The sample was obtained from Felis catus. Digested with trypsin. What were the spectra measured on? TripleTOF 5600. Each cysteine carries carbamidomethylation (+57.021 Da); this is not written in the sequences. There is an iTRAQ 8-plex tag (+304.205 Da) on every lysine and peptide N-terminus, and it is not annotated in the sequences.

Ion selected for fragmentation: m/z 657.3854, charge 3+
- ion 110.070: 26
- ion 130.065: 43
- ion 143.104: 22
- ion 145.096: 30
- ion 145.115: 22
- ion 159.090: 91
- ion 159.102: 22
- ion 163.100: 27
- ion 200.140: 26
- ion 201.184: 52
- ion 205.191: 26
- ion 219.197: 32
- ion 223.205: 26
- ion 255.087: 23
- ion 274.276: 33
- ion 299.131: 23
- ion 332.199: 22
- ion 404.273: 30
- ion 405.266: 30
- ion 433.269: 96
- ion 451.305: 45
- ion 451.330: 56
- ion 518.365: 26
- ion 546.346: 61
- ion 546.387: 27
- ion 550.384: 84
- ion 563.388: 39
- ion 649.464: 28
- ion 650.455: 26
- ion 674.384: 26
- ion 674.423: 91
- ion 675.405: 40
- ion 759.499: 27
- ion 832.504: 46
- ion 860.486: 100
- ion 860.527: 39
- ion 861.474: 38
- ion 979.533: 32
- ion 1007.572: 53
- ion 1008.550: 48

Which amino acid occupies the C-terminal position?
K (lysine).

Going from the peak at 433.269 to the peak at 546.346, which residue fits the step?
The separation is 113.077, consistent with leucine or isoleucine (L/I) at residue mass 113.084.

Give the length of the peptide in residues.
The peptide is 10 residues long.

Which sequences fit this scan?
1. QIQWFWQVVK: 99%

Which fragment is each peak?
550.384 y2, 649.464 y3, 433.269 b1, 546.346 b2, 674.423 b3, 860.486 b4, 1007.572 b5, 759.499 y4-H2O, 518.365 a2, 159.090 Imm-W

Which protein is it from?
E3 ubiquitin-protein ligase (WWP2, A0ABI7WB44), residues 775 to 784.